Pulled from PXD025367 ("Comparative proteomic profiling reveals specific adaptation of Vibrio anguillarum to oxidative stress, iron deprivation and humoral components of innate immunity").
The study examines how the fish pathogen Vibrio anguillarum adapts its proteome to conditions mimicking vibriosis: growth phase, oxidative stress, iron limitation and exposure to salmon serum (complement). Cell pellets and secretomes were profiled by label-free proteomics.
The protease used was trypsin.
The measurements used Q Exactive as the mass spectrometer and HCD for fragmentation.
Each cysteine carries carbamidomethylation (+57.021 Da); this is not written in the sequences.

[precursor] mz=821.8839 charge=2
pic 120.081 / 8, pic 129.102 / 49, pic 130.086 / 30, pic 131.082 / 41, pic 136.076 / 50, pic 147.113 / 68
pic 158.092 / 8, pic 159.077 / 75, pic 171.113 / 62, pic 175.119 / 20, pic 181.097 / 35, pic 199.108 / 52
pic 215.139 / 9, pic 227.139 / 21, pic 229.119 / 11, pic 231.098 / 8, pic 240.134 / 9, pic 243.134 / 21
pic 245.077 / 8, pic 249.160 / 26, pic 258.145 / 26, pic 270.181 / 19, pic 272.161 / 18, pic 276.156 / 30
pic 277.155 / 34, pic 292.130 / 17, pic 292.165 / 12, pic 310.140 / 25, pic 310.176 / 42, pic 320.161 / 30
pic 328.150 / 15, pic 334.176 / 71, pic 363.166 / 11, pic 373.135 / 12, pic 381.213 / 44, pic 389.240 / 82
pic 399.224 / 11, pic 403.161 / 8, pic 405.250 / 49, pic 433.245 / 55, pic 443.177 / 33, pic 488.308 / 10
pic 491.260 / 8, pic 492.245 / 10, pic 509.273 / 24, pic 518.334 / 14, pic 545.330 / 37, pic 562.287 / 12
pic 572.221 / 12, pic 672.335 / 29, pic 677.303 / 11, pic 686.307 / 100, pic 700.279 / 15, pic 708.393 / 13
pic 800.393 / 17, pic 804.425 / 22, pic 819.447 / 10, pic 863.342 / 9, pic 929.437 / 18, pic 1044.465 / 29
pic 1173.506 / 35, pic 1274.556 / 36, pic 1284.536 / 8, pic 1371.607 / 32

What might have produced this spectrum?
SALPTEDEQYQAYK (0.99)

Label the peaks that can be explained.
mz,ion
129.102,y1-H2O
130.086,y1-NH3
131.082,a2
136.076,immonium Y
147.113,y1
159.077,b2
171.113,int PT-CO
181.097,int PT-H2O
199.108,int PT
231.098,int TE
245.077,int ED
272.161,b3
292.130,int QY
292.165,y2-H2O
310.140,int PTE-H2O
310.176,y2
328.150,int PTE
363.166,int YQA
373.135,int DEQ
381.213,y3
443.177,int PTED
491.260,y4-H2O
492.245,y4-NH3
509.273,y4
572.221,int PTEDE
672.335,y5
677.303,y11-H2O^2
686.307,y11^2
700.279,int PTEDEQ
800.393,y6
929.437,y7
1044.465,y8
1173.506,y9
1274.556,y10
1371.607,y11

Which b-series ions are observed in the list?
b2 and b3.

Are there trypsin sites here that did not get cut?
No.